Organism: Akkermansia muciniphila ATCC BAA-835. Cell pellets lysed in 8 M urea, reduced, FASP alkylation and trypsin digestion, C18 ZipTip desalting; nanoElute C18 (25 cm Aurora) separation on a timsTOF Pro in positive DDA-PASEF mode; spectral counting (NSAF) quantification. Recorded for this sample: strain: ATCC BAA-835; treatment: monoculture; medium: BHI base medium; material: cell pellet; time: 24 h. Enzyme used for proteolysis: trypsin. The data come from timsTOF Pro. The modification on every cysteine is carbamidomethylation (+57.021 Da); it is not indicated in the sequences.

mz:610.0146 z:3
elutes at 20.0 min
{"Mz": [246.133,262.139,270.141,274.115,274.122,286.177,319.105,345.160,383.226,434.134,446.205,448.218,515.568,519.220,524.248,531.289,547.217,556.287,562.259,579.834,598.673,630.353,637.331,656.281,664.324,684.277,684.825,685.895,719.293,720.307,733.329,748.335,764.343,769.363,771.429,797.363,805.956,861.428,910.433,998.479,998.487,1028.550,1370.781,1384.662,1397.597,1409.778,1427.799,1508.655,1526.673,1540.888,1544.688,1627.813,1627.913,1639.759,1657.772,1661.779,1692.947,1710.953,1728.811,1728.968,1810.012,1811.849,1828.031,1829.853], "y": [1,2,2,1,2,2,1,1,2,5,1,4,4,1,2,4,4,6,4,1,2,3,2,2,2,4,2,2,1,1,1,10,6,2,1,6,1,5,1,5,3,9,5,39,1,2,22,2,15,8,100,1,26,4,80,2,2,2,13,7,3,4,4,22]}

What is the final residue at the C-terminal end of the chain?
Arginine, written R.

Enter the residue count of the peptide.
17 residues.

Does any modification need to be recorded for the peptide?
None.

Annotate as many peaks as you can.
* 531.289 = y4
* 630.353 = y5 +V
* 1028.550 = y9
* 1370.781 = y12 +TLK
* 685.895 = y12++
* 1427.799 = y13 +G
* 1540.888 = y14 +L
* 1627.913 = y15 +S
* 1728.968 = y16 +T
* 1409.778 = y13-H2O
* 805.956 = y15-NH3++
* 1710.953 = y16-H2O
* 270.141 = b3-H2O
* 383.226 = b4-H2O
* 1828.031 = p

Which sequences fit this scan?
VTSLGTLKPGMLVNLER
ID confidence: 0.99
Another precursor seems to contribute: TAICGTDLHIWNWDK, charge 3, m/z 610.62; its peaks: y2 262.139, b3 286.177, b4 446.205, y3 448.218, y4 562.259, y5 748.335, y6 861.428, y7 998.487, y11 1384.662, y12 1544.688, y13 1657.772, y14 1728.811